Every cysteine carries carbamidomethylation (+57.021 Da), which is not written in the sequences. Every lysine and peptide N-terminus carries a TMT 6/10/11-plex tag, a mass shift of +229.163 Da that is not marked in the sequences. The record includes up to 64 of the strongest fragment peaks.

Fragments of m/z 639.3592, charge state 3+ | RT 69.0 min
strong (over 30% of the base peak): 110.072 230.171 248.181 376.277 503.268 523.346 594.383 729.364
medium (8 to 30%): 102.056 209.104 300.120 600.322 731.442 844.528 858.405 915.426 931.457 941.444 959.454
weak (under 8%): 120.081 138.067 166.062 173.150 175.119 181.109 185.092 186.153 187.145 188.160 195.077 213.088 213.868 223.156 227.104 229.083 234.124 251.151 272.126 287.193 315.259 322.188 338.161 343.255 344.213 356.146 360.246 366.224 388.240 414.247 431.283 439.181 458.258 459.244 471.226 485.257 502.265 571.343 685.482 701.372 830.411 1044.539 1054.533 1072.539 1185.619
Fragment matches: 376.277 (y1 +K), 523.346 (y2 +F), 594.383 (y3 +A), 731.442 (y4 +H), 366.224 (y4(2+)), 844.528 (y5 +L), 287.193 (b1 +G), 388.240 (b2 +T), 503.268 (b3 +D), 600.322 (b4 +P), 729.364 (b5 +E), 858.405 (b6 +E), 959.454 (b7 +T), 1072.539 (b8 +I), 1185.619 (b9 +L), 485.257 (b3-18), 941.444 (b7-18), 1054.533 (b8-18), 360.246 (a2), 701.372 (a5), 830.411 (a6), 931.457 (a7), 1044.539 (a8), 181.109 (internal HA-28), 185.092 (internal DP-28), 209.104 (internal HA), 213.088 (internal DP), 223.156 (internal LH-28), 227.104 (internal PE), 251.151 (internal LH), 322.188 (internal LHA), 356.146 (internal PEE), 102.056 (immonium E), 110.072 (immonium H), 120.081 (immonium F), 230.171 (intact tag)
Likeliest peptide: GTDPEETILHAFK 99%
Modified residues: only the fixed ones
Molecular formula: C81[13C]8H140N18[15N]2O26
Theoretical neutral mass: 1915.0457 Da
Bond coverage: 12 of 12
Protein: Myosin regulatory light chain 10 (Myl10, Q62082)
Species: Mus musculus

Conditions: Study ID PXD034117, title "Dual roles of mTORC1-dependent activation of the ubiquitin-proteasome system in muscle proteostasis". The sample under study is from Mus musculus. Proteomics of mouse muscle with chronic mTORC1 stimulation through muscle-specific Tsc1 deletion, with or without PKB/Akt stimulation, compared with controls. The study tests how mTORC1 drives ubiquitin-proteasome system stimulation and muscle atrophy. The sample: material: skeletal muscle. Digestion was done with trypsin. Acquired on Q Exactive HF.